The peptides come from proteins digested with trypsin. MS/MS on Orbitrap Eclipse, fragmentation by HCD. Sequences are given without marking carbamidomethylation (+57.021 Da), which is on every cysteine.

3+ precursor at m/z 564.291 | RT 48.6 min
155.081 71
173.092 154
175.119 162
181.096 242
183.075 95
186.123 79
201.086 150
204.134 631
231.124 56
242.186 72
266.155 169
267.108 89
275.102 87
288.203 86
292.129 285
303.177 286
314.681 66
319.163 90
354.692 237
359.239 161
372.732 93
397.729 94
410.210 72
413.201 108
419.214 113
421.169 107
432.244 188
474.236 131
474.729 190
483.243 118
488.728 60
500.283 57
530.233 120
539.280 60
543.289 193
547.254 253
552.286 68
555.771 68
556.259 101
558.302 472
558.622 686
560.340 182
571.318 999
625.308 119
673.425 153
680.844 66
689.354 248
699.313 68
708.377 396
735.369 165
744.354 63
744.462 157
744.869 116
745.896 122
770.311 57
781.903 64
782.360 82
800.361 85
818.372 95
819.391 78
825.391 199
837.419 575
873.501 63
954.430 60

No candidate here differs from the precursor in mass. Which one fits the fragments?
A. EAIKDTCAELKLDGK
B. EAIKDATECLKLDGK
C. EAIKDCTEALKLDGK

EAIKDCTEALKLDGK, candidate C. How many b and y ions match? 11 for A, 9 for B and 13 for C.

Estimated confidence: 0.99
Peak labels:
p-NH3+++ 558.622
y(2) 204.134
y(12)++ 689.354
y(4) 432.244
y(5) 560.340
b(13)-H2O++ 735.369
y(7) 744.462
a(2) 173.092
y(6) 673.425
b(2) 201.086
y(13)++ 745.896
y(11)++ 625.308
b(7) 818.372
b(2)-H2O 183.075
y(7)++ 372.732
y(3) 319.163
b(7)-H2O 800.361
y(2)-H2O 186.123
b(6)-H2O 699.313
y(12)-NH3++ 680.844
y(8) 873.501
b(5)-H2O 539.280